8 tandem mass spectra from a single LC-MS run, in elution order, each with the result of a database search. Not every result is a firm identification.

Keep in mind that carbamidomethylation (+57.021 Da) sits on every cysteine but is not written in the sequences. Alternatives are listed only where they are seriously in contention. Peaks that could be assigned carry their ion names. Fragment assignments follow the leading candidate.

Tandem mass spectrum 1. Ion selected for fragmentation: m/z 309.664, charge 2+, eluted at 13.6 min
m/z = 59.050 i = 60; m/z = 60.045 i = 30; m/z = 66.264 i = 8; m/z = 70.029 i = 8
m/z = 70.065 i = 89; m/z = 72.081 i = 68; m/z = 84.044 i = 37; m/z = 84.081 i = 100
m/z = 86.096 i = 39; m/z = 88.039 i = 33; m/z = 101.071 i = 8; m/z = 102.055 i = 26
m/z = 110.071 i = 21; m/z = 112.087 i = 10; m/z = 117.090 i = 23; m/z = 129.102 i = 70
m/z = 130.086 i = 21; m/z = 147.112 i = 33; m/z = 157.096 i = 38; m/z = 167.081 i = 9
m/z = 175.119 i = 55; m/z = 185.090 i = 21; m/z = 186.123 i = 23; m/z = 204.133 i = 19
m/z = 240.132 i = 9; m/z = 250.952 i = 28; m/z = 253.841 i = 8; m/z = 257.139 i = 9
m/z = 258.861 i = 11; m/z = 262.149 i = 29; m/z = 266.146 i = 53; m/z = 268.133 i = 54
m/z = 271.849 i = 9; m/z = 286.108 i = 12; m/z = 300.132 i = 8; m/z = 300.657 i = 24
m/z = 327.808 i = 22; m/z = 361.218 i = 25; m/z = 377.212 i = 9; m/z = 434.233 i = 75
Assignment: not identified
Observed mass: 617.313 Da

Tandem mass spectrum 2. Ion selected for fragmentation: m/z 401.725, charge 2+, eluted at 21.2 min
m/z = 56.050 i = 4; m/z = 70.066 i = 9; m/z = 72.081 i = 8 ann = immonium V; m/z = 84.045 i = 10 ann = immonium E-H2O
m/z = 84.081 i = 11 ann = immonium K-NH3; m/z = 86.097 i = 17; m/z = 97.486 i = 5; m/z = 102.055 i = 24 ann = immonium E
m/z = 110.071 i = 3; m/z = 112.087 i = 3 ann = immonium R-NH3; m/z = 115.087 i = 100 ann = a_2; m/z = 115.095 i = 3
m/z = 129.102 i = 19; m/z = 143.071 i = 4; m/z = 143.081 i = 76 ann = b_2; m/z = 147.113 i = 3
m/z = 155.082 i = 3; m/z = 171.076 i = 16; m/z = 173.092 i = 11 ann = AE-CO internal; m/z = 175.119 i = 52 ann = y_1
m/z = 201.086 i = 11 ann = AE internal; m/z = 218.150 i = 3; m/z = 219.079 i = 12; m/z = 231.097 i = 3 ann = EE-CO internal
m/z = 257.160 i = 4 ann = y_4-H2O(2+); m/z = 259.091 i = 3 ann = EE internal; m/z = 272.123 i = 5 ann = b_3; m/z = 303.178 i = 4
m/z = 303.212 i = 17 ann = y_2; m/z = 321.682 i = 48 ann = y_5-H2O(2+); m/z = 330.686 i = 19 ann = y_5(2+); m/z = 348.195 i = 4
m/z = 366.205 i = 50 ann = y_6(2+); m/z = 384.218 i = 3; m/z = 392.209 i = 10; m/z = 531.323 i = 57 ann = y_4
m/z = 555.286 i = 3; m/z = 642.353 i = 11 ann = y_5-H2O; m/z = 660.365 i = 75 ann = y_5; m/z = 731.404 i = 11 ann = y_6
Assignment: AAEEVKR
Assignment confidence: 80%
Observed mass: 801.435 Da

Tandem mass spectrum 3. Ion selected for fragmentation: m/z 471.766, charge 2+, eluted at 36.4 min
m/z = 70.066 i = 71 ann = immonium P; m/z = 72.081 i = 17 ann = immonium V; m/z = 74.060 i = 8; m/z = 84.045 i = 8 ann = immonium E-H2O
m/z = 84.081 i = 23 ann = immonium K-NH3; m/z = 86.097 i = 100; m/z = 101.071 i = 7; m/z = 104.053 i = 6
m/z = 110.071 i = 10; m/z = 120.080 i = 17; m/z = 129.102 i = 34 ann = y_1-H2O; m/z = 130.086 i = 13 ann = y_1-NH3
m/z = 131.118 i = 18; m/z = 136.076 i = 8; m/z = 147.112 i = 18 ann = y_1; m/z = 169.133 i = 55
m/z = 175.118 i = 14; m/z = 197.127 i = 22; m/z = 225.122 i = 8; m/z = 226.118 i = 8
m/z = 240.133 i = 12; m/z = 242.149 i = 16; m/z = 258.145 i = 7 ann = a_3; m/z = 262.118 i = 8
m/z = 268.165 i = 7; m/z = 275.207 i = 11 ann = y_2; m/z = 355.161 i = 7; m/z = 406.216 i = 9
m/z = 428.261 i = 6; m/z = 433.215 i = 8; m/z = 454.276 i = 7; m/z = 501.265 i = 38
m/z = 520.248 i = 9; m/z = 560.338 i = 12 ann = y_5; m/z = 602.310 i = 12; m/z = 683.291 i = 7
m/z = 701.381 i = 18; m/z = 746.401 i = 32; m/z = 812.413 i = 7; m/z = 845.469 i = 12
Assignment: EGVPGVEKK
Assignment confidence: 60%
Competing matches: LQSIEPQK, 10%
Different peptides fit this precursor.
Observed mass: 941.517 Da

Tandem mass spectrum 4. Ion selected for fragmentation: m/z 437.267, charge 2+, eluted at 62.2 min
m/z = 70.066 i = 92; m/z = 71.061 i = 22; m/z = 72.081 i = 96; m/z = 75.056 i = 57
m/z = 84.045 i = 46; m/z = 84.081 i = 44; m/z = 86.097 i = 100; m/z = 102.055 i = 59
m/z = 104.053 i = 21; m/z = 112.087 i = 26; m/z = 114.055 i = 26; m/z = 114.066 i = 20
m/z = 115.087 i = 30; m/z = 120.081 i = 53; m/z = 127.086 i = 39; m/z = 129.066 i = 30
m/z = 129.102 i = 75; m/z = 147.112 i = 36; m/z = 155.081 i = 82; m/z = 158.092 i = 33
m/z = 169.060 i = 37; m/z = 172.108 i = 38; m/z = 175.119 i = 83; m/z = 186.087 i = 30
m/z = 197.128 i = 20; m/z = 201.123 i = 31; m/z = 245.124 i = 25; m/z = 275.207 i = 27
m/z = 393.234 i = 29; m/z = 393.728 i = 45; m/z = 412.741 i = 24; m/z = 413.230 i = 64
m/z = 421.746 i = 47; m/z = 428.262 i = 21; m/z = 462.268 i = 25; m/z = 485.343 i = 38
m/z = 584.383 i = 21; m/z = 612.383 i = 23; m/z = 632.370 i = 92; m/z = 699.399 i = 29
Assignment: unassigned
Observed mass: 872.519 Da

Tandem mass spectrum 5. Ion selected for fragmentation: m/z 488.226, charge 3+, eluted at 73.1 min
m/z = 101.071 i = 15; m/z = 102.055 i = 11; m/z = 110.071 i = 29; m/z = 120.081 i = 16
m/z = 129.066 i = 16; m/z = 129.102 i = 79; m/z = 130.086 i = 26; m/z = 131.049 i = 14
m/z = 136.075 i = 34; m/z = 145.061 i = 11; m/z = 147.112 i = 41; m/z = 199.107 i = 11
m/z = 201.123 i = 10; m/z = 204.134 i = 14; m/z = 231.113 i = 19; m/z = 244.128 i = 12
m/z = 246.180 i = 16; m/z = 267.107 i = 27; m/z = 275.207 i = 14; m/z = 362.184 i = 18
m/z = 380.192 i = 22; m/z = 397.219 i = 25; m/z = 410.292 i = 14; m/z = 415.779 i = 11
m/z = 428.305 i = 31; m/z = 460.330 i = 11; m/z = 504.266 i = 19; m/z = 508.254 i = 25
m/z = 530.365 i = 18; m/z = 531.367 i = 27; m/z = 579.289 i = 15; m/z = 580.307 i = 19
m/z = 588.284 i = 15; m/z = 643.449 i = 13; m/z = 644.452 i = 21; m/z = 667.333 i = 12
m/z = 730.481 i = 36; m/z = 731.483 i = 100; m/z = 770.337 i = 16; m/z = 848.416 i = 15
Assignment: unassigned
Observed mass: 1461.656 Da

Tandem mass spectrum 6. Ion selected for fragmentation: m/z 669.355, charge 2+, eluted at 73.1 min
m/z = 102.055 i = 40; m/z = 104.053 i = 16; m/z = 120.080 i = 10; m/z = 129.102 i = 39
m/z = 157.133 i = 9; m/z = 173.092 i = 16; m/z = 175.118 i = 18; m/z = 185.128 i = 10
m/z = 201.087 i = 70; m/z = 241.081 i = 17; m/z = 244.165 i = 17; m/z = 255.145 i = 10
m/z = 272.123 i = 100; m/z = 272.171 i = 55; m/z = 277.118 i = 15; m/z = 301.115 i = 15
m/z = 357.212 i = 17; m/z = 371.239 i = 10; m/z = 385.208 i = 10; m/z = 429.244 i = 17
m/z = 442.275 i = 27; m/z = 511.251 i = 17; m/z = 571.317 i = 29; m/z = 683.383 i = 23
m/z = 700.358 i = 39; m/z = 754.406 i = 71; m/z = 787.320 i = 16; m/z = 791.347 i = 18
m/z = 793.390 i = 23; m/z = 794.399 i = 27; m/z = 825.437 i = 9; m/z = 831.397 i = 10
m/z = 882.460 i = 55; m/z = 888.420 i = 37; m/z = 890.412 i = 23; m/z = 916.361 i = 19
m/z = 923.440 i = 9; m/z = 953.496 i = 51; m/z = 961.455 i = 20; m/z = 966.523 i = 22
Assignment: not identified
Observed mass: 1336.695 Da

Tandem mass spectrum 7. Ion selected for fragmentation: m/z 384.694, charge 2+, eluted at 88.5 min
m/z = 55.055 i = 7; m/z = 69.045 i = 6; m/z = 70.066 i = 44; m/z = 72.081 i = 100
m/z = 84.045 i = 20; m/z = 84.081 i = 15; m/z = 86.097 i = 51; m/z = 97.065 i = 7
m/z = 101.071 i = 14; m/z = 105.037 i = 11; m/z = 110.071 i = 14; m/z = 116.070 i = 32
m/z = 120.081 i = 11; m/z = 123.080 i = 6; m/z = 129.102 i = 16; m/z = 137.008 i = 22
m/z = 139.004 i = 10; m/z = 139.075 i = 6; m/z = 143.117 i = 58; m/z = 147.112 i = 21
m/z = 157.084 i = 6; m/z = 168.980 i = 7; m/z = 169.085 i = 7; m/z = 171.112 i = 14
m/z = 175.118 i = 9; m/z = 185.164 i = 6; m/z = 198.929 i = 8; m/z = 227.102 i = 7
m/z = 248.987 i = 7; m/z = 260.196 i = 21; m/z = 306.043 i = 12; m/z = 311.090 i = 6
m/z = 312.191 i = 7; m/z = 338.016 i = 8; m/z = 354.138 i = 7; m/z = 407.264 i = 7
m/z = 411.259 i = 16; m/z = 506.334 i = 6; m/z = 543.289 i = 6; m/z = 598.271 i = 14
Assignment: not identified
Observed mass: 767.373 Da

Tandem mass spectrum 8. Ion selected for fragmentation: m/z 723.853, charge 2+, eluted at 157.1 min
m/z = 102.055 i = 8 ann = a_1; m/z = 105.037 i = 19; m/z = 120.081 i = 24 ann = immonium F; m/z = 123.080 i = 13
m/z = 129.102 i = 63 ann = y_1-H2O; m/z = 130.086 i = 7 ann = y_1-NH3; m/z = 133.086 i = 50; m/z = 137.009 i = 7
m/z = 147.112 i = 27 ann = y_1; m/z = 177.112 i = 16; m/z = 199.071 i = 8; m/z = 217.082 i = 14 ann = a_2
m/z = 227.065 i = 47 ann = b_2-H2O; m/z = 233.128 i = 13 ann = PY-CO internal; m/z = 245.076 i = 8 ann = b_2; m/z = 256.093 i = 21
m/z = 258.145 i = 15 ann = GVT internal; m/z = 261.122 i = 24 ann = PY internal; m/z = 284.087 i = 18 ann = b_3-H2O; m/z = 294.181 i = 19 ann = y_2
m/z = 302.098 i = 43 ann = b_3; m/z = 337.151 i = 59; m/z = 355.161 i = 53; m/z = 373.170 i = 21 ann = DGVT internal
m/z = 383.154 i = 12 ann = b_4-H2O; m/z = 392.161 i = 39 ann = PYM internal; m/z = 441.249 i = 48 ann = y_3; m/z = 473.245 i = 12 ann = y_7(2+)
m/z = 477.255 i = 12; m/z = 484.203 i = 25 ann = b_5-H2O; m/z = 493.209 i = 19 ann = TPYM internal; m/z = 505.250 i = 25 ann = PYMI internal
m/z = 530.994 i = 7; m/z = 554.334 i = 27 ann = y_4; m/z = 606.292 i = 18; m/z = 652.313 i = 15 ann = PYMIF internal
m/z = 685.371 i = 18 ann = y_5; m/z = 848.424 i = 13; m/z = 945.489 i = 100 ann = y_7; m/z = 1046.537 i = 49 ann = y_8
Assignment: EDGVTPYMIFFK
Assignment confidence: 98%
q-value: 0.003
Observed mass: 1445.691 Da
Order not shown by the fragments: E1-D2, P6-Y7

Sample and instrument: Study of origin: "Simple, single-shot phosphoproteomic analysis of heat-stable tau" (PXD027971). The study's record names Macaca mulatta and Rattus norvegicus. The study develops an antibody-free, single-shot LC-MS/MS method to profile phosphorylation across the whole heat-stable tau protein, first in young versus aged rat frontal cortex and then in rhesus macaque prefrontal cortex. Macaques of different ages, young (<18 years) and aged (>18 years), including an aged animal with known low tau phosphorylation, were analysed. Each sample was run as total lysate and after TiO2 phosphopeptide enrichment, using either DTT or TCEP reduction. The sample: material: dorsolateral prefrontal cortex; time: 19.5 years of age; age group: aged, low tau phosphorylation; extract: heat-stable fraction, total lysate (unenriched). Peptides were produced with trypsin as the protease. The mass spectrometer used for acquisition was Q Exactive.